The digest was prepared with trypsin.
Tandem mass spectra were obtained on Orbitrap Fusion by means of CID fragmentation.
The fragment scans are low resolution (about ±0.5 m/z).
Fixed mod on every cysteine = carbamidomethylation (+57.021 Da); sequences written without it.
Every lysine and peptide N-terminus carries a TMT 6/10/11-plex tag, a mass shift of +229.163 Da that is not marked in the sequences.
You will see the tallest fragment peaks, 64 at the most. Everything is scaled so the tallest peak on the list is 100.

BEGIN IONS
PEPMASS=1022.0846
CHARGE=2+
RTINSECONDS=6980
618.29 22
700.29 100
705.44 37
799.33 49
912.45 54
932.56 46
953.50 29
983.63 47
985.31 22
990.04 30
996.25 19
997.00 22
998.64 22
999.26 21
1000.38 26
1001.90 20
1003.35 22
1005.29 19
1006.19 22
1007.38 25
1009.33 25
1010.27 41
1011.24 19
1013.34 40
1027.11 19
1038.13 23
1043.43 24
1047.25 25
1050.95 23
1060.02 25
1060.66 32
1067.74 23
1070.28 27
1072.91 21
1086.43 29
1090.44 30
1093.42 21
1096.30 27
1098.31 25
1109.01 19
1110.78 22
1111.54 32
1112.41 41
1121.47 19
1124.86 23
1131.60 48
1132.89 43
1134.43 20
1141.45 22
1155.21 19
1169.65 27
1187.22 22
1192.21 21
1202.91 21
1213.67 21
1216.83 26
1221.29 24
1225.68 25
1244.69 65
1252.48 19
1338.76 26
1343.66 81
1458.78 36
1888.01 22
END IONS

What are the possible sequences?
NIQDVLAQNLSGGQK (confidence 0.99)

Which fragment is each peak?
y4+ 618.29
y5+ 705.44
y7+ 932.56
y8+ 1060.66
y9+ 1131.60
y10+ 1244.69
y11+ 1343.66
y12+ 1458.78
b4+ 700.29
b5+ 799.33
b6+ 912.45
b7+ 983.63
b8+ 1111.54
b9+ 1225.68
b10+ 1338.76
prec-H2O++ 1013.34

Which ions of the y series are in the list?
y4, y5, y7, y8, y9, y10, y11 and y12.

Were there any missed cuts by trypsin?
Missed sites: 0.

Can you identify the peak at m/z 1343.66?
At m/z 1343.66: y11+, corresponding to the last 11 residues (VLAQNLSGGQK), charge 1+.